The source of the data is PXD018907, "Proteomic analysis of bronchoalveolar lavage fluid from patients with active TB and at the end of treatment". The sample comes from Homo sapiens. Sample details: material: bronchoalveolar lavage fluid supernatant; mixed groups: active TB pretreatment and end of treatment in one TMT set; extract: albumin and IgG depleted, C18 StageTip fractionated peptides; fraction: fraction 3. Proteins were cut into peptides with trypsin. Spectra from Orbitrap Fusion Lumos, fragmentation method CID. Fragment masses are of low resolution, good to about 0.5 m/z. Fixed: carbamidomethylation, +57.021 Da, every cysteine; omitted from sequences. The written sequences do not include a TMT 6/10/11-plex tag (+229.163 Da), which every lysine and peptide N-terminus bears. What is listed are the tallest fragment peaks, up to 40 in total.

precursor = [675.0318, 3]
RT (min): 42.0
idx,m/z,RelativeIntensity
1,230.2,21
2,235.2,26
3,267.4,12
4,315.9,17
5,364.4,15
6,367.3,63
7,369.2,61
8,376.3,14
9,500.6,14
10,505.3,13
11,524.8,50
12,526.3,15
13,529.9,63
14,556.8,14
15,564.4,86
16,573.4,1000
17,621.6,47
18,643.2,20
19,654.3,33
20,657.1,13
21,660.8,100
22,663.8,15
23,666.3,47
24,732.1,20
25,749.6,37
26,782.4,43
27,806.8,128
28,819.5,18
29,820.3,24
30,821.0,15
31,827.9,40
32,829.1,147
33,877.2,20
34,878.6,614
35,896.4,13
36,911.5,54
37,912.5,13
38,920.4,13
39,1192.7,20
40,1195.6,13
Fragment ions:
* 367.3 = b1
* 369.2 = y3
* 564.4 = b8++
* 621.6 = b9++
* 654.3 = y5
* 749.6 = b11++
* 782.4 = y6
* 827.9 = b12++
* 829.1 = y14++
ID: HPPPPPFQNQQR[Deamidated]PPR
Probability correct: 60%
Other possibilities: HPPPPPFQNQQ[Deamidated]RPPR - 25%; HPPPPPFQNQ[Deamidated]QRPPR - 5%
Localization is not certain.